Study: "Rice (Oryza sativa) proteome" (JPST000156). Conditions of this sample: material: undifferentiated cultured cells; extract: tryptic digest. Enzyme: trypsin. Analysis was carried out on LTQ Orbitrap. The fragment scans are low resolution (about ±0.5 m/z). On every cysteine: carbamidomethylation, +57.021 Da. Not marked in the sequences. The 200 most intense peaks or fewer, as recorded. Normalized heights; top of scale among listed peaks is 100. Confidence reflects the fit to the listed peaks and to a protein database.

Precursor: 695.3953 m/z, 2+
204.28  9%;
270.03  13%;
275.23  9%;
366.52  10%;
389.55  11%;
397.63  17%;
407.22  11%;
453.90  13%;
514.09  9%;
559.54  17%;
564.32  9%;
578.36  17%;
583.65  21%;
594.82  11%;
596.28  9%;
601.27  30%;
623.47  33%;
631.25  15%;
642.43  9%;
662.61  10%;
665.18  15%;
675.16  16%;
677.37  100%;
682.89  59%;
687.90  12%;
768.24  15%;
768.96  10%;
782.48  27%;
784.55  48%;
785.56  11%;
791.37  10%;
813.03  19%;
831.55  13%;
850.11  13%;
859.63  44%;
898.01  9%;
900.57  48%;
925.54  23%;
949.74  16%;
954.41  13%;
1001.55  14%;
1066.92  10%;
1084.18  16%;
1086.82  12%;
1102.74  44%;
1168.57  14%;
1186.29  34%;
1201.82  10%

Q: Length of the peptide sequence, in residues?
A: 13 amino acid residues.

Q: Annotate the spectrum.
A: 204.28: y2 +GK; 559.54: y5 +ELL; 900.57: y8 +DII; 1001.55: y9 +T; 1102.74: y10 +T; 1201.82: y11 +V; 601.27: y11^2; 831.55: b8; 270.03: b3-H2O; 1168.57: b11-H2O

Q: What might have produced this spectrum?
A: STVTTDIIELLGK
Probability correct: 99%